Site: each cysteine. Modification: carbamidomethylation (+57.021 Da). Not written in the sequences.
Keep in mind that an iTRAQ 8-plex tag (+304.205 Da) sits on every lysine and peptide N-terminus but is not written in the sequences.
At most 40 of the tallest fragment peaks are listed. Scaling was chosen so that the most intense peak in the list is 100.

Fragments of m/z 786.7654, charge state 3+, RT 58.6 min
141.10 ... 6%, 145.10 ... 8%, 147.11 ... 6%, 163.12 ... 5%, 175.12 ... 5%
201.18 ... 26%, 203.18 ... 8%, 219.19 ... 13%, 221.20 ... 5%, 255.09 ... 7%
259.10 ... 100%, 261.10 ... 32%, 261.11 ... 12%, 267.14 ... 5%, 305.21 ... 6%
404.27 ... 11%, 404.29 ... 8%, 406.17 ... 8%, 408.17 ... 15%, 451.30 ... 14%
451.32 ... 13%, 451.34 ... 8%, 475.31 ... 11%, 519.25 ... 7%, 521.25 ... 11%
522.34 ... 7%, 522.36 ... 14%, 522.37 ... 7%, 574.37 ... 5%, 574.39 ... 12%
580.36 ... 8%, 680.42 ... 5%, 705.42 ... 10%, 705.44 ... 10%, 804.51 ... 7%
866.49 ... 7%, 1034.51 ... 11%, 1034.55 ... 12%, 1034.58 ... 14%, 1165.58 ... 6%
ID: VAVMVDDMIDTAGTIAK, very strong
Formula: C88[13C]14H176N24[15N]2O32S2; Monoisotopic mass: 2357.2796 Da; Mass error: -2.2 ppm; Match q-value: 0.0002; Observed mass: 2357.274 Da
Marked peaks:
mz,ion
451.32,y1
522.36,y2
475.31,b2
574.39,b3
705.44,b4
804.51,b5
1034.55,b7
1165.58,b8
305.21,whole tag

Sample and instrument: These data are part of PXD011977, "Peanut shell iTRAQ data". Source organism: Arachis hypogaea. Recorded for this sample: run type: fraction series; material: shell; extract: high-pH reversed-phase peptide fraction; itraq channels: mixed treatment conditions. The protein sample was treated with trypsin for digestion. Spectra were acquired on TripleTOF 5600.